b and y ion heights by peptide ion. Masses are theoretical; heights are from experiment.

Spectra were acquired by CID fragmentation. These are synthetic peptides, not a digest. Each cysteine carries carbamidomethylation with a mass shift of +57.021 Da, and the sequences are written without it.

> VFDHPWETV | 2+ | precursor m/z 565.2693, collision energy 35
219.134 (30) y2
247.144 (5) b2
348.177 (2) y3
362.171 (3) b3
442.201 (2) y7++
456.206 (4) b7++
499.230 (14) b4
506.730 (100) b8++
515.735 (10) y8++
534.256 (2) y4
596.283 (1) b5
631.309 (12) y5
768.367 (2) y6
782.362 (11) b6
883.394 (17) y7
911.405 (62) b7
1012.452 (34) b8
1030.463 (3) y8

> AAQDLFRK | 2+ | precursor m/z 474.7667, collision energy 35
143.081 (8) b2
147.113 (11) y1
271.140 (8) b3
282.187 (3) y4++
303.214 (16) y2
339.700 (4) y5++
386.167 (53) b4
401.714 (4) b7++
403.730 (79) y6++
439.248 (40) y7++
450.282 (57) y3
499.251 (9) b5
563.366 (81) y4
646.320 (3) b6
678.393 (100) y5
802.421 (39) b7
806.452 (29) y6

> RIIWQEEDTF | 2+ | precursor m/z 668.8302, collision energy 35
267.134 (5) y2
270.192 (1) b2
382.161 (2) y3
383.277 (18) b3
413.732 (1) b6++
511.203 (5) y4
535.767 (3) b8++
569.356 (13) b4
586.291 (100) b9++
640.246 (24) y5
697.414 (12) b5
768.305 (6) y6
826.457 (8) b6
954.384 (13) y7
955.500 (14) b7
1067.468 (1) y8
1070.526 (10) b8
1171.574 (10) b9

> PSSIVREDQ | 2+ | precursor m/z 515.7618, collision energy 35
147.076 (9) y1
185.092 (14) b2
262.103 (5) y2
272.124 (9) b3
320.692 (3) b6++
323.661 (4) y5++
385.208 (15) b4
391.146 (5) y3
423.719 (8) y7++
442.727 (84) b8++
467.235 (32) y8++
484.277 (34) b5
547.247 (30) y4
640.378 (16) b6
646.315 (77) y5
759.400 (19) y6
769.420 (12) b7
846.432 (65) y7
884.447 (100) b8
933.464 (31) y8

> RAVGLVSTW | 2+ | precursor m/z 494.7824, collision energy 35
205.097 (60) y1
228.146 (2) b2
298.698 (2) b6++
306.145 (34) y2
327.214 (6) b3
384.235 (36) b4
393.177 (42) y3
497.319 (1) b5
596.388 (88) b6
662.351 (4) y6
683.420 (33) b7
761.419 (3) y7
784.468 (100) b8

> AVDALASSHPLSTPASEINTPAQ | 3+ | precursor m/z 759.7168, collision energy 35
315.166 (22) y3
357.177 (1) b4
416.214 (6) y4
470.261 (5) b5
530.257 (6) y5
531.783 (3) b11++
541.298 (5) b6
575.299 (4) b12++
625.822 (7) b13++
628.330 (4) b7
643.341 (9) y6
674.349 (2) b14++
709.867 (12) b15++
715.362 (30) b8
772.384 (4) y7
781.894 (85) y15++
817.905 (12) b17++
825.410 (6) y16++
852.421 (5) b9
859.416 (7) y8
868.926 (11) y17++
874.447 (18) b18++
904.445 (11) y18++
930.453 (5) y9
931.468 (17) b19++
960.987 (2) y19++
981.992 (100) b20++
996.505 (2) y20++
1027.505 (12) y10
1030.518 (2) b21++
1054.019 (3) y21++
1062.558 (4) b11
1066.037 (80) b22++
1128.553 (2) y11
1149.590 (3) b12
1250.638 (13) b13

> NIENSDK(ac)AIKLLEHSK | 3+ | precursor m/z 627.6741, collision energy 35
228.134 (6) b2
357.177 (3) b3
427.758 (1) y7++
500.246 (1) y4
514.256 (2) b9++
578.304 (1) b10++
604.872 (3) y10++
613.330 (4) y5
662.385 (2) y11++
673.279 (1) b6
705.901 (5) y12++
762.923 (26) y13++
824.439 (2) b14++
827.444 (100) y14++
883.986 (2) y15++

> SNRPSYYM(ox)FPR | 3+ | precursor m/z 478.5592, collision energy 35
136.589 (2) y2++
175.119 (4) y1
202.082 (3) b2
210.124 (2) y3++
272.172 (25) y2
283.641 (14) y4++
353.169 (16) b6++
358.183 (13) b3
365.173 (73) y5++
419.240 (92) y3
434.701 (71) b7++
446.705 (14) y6++
508.219 (58) b8++
538.747 (22) y8++
542.268 (10) b5
566.276 (100) y4
581.753 (21) b9++
616.798 (37) y9++
630.279 (3) b10++
673.819 (9) y10++
705.331 (40) b6
729.339 (31) y5
868.395 (9) b7
892.402 (1) y6
1015.430 (2) b8

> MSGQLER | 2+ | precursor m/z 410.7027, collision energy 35
175.119 (16) y1
219.080 (28) b2
273.156 (3) y4++
276.101 (5) b3
301.666 (3) y5++
304.162 (16) y2
345.182 (7) y6++
404.160 (100) b4
417.246 (24) y3
517.244 (7) b5
545.304 (24) y4
602.326 (95) y5
646.286 (9) b6
689.358 (98) y6

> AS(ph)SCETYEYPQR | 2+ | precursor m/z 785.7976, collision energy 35
303.178 (2) y2
400.230 (100) y3
486.105 (2) b4
543.249 (1) y8++
563.294 (88) y4
615.148 (5) b5
623.264 (2) y9++
666.780 (4) y10++
692.336 (40) y5
716.196 (2) b6
750.279 (3) y11++
855.400 (29) y6
879.259 (3) b7
956.447 (24) y7
1008.302 (10) b8
1085.490 (7) y8
1171.365 (15) b9
1245.521 (3) y9
1332.552 (1) y10
1396.476 (4) b11

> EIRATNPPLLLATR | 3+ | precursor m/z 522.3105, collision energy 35
175.119 (1) y1
243.134 (1) b2
276.167 (3) y2
287.190 (2) y5++
343.732 (1) y6++
347.204 (11) y3
391.711 (10) b7++
440.784 (100) y8++
460.288 (19) y4
496.780 (15) b9++
553.322 (13) b10++
571.320 (1) b5
573.372 (16) y5
609.864 (7) b11++
645.382 (3) b12++
661.899 (2) y12++
685.363 (26) b6
686.456 (16) y6
695.906 (2) b13++
782.416 (3) b7
783.509 (16) y7
880.561 (2) y8
992.552 (1) b9

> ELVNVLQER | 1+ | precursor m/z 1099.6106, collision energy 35
342.202 (3) b3
432.220 (4) y3
456.245 (14) b4
545.304 (11) y4
555.314 (15) b5
644.373 (15) y5
668.398 (7) b6
758.416 (11) y6
796.456 (6) b7
857.484 (9) y7
925.499 (4) b8
970.568 (100) y8

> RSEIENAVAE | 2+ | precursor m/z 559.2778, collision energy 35
219.098 (31) y2
318.166 (5) y3
389.203 (2) y4
400.698 (6) b7++
450.233 (32) b8++
486.267 (77) b4
503.246 (3) y5
615.310 (3) b5
632.289 (2) y6
729.353 (3) b6
800.390 (17) b7
899.458 (100) b8
970.495 (32) b9